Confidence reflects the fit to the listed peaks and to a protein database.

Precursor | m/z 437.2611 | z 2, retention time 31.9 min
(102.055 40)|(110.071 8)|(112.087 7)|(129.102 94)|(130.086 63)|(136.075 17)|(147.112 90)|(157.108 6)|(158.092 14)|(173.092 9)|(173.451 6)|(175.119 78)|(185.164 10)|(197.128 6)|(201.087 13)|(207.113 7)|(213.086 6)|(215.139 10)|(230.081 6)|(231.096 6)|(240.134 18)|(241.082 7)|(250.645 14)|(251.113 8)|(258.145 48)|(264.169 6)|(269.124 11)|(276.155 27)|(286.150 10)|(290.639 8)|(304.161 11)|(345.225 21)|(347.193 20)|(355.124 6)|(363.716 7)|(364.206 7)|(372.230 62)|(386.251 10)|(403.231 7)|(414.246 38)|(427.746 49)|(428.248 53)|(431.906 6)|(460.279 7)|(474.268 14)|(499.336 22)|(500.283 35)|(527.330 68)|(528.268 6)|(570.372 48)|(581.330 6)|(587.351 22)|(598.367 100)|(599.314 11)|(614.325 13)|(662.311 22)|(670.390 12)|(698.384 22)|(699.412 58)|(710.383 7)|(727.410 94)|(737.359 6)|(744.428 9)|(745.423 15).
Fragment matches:
* 147.112 = y1 +K
* 276.155 = y2 +E
* 347.193 = y3 +A
* 460.279 = y4 +L
* 414.246 = b4
* 527.330 = b5 +L
* 264.169 = b5(2+)
* 598.367 = b6 +A
* 727.410 = b7 +E
* 364.206 = b7(2+)
* 129.102 = y1-18
* 130.086 = y1-17
* 258.145 = y2-18
* 710.383 = b7-17
* 386.251 = a4
* 499.336 = a5
* 570.372 = a6
* 699.412 = a7
* 173.092 = int(AE-28)
* 201.087 = int(AE)
* 102.055 = immonium E
* 112.087 = immonium R-17
Putative peptide: RGSILAEK (prob. 98%)
Chemical formula: C37H68N12O12 | Monoisotopic mass: 872.5080 Da | Mass error: -0.4 ppm | Intensity explained: 57% | Residues whose order the peaks leave open: R1-I4

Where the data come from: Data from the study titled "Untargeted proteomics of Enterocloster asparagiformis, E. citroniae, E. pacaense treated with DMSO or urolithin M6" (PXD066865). Anaerobic cultures treated 4 h with 50 µM urolithin M6 or DMSO; cells pelleted, PBS-washed, sonicated in Tris/NaCl lysis buffer with protease inhibitors; soluble proteins analysed by untargeted LC-MS/MS on an Orbitrap Fusion. Experimental condition: material: cell lysate; treatment: vehicle (DMSO); time: 4 h. Digestion protease: trypsin. Acquisition instrument: Orbitrap Fusion.